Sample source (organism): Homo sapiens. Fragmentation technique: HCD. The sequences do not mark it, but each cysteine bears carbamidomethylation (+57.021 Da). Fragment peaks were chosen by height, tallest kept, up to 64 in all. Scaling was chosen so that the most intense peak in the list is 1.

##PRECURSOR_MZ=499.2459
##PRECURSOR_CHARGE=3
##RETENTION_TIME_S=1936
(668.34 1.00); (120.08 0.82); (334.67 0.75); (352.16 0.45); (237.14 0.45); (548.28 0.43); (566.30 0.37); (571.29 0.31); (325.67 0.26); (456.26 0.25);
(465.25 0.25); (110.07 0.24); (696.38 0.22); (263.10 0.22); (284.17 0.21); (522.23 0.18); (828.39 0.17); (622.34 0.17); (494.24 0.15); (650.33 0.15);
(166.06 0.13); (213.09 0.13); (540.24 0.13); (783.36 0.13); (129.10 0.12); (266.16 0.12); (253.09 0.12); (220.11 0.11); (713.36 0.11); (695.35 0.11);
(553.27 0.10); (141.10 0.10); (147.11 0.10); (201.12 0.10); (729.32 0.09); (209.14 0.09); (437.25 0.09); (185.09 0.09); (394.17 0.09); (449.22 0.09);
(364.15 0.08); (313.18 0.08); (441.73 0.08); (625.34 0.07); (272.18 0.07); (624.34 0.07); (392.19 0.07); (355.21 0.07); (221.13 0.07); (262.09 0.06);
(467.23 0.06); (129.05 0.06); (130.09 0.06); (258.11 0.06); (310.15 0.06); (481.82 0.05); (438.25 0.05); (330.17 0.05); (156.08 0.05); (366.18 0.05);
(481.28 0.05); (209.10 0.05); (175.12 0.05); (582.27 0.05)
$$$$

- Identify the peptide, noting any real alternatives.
  * VHDITFDPDTAHK | 99%

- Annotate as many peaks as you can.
  668.34 [y6], 120.08 [Imm-F], 334.67 [y6²⁺], 352.16 [b3], 237.14 [b2], 548.28 [b5-H2O], 566.30 [b5], 571.29 [y5], 325.67 [y6-H2O²⁺], 456.26 [y4], 465.25 [b4], 110.07 [Imm-H], 263.10 [int FD], 284.17 [y2], 522.23 [int PDTAH], 828.39 [b7], 650.33 [y6-H2O], 213.09 [int DP], 783.36 [y7], 129.10 [y1-H2O], 266.16 [y2-H2O], 253.09 [int HD], 713.36 [b6], 695.35 [b6-H2O], 553.27 [y5-H2O], 147.11 [y1], 209.14 [a2], 437.25 [a4], 185.09 [int DP-CO], 364.15 [int TFD], 392.19 [y7²⁺], 355.21 [y3], 130.09 [y1-NH3], 310.15 [int TAH], 438.25 [y4-H2O], 330.17 [int DIT], 366.18 [int HDI], 209.10 [int AH]

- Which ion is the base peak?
  The peak at m/z 668.34 belongs to y6, i.e. the last 6 residues (PDTAHK), charge 1+.

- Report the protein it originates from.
  Tripartite motif-containing protein 16-like protein (TRIM16L, Q309B1), residues 156 to 168.

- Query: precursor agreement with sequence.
  That is an error of +3.7 ppm, since the calculated m/z is 499.2440.

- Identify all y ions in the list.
  y1, y2, y3, y4, y5, y6 and y7.